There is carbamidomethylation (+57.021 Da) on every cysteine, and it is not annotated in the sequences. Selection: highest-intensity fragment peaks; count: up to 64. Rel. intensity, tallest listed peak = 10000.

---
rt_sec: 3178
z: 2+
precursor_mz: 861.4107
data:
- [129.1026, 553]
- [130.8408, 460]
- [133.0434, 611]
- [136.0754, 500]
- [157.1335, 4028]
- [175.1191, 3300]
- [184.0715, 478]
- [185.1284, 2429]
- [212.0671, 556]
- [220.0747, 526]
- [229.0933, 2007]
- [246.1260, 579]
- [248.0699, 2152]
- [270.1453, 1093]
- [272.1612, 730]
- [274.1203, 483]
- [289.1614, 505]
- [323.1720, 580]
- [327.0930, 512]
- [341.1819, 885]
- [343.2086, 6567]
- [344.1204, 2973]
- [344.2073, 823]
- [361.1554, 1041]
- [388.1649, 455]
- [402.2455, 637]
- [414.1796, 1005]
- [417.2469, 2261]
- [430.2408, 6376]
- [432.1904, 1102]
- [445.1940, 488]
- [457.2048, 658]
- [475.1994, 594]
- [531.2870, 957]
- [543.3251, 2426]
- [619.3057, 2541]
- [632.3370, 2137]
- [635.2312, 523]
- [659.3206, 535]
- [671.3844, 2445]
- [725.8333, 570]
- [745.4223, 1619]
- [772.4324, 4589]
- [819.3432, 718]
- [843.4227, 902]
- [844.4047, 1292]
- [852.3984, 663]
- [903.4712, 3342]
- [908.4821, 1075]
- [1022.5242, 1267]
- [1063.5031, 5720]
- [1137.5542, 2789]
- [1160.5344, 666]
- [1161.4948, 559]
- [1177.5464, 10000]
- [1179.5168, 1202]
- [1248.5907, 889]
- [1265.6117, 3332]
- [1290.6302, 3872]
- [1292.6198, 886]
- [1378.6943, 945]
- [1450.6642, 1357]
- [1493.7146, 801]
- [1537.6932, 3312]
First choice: AISCLNCMTQLSPAR (confidence 99%)
Mods: only the fixed ones
Matched intensity: 64%
Cleavages seen: 12 of 14
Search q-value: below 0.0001
Protein: Wolframin (Wfs1, P56695)
Assignments: 133.0434: imm(C(cam)), 157.1335: a2, 175.1191: y1, 185.1284: b2, 220.0747: int(SC-CO), 246.1260: int(CL-CO), 248.0699: int(SC), 272.1612: b3, 274.1203: int(CL), 343.2086: y3, 361.1554: int(ISC), 388.1649: int(CLN), 414.1796: b4-H2O, 430.2408: y4, 432.1904: b4, 475.1994: int(SCLN), 543.3251: y5, 659.3206: b6, 671.3844: y6, 725.8333: y12^2+, 772.4324: y7, 819.3432: b7, 852.3984: precursor-H2O^2+, 903.4712: y8, 1063.5031: y9, 1161.4948: b10-H2O, 1177.5464: y10, 1290.6302: y11, 1450.6642: y12, 1537.6932: y13

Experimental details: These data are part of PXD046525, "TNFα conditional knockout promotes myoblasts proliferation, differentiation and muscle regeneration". The biological source of the sample is Mus musculus. Sample conditions: material: primary myoblasts; genotype: floxed control (Tnf flox); time: 2 days differentiation; extract: nuclear protein fraction. Protease used: trypsin. Fragment spectra were generated by HCD and measured on Orbitrap Exploris 480.